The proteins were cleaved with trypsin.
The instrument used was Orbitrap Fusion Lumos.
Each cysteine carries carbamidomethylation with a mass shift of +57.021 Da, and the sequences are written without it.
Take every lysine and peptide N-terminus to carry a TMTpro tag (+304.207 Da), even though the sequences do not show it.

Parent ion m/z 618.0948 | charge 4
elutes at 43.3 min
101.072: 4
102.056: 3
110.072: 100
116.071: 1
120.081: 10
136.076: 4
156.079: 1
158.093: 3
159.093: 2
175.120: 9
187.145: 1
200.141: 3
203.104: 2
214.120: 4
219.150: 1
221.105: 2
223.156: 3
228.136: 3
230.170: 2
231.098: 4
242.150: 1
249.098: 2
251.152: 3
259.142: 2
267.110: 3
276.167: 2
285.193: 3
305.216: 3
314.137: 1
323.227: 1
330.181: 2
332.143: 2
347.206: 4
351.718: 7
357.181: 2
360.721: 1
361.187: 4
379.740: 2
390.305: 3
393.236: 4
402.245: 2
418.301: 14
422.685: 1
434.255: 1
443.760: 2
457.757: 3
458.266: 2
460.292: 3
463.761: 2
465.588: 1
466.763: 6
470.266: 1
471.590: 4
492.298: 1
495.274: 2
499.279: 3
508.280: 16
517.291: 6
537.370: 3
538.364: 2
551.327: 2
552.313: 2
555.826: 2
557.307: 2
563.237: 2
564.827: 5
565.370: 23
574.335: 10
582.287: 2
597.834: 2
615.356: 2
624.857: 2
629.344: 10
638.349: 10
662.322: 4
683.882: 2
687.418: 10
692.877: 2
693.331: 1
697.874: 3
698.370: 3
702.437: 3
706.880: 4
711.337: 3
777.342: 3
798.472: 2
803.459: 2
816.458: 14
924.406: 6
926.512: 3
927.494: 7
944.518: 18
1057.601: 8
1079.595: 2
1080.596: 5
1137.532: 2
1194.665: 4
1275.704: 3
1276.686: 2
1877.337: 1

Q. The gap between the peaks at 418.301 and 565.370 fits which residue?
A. Peak-to-peak difference 147.069; matches phenylalanine (F), residue mass 147.068.

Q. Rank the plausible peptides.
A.
1. LFHTETLEHLQEINIATR: 99%

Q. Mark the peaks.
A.
  101.072 imm Q
  102.056 imm E
  110.072 imm H
  120.081 imm F
  158.093 y1-NH3
  175.120 y1
  200.141 int IN-CO
  203.104 int TE-CO
  223.156 int HL-CO
  228.136 int IN
  231.098 int TE
  242.150 int LQ
  249.098 int EH-H2O
  251.152 int HL
  259.142 y2-NH3
  267.110 int EH
  276.167 y2
  305.216 cleaved tag
  330.181 y3-NH3
  347.206 y3
  351.718 b3^2
  357.181 int EIN
  390.305 a1
  393.236 b4-H2O^2
  402.245 b4^2
  418.301 b1
  457.757 b5-H2O^2
  460.292 y4
  463.761 y8-H2O^2
  466.763 b5^2
  470.266 int EINI
  471.590 b9^3
  508.280 b6-H2O^2
  517.291 b6^2
  537.370 a2
  557.307 y5-NH3
  564.827 b7-H2O^2
  565.370 b2
  574.335 y5
  597.834 y10^2
  629.344 b8-H2O^2
  638.349 b8^2
  687.418 y6
  697.874 b9-H2O^2
  698.370 b9-H2O^2 isotope
  702.437 b3
  706.880 b9^2
  816.458 y7
  926.512 y8-H2O
  927.494 y8-NH3
  944.518 y8
  1057.601 y9
  1194.665 y10
  1275.704 b8

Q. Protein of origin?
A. Rho guanine nucleotide exchange factor 10-like protein (Arhgef10l, A2AWP8), residues 1036 to 1053.

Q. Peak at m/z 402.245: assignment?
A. The peak at m/z 402.245 comes from b4^2, that is, the first 4 residues (LFHT), charge 2+.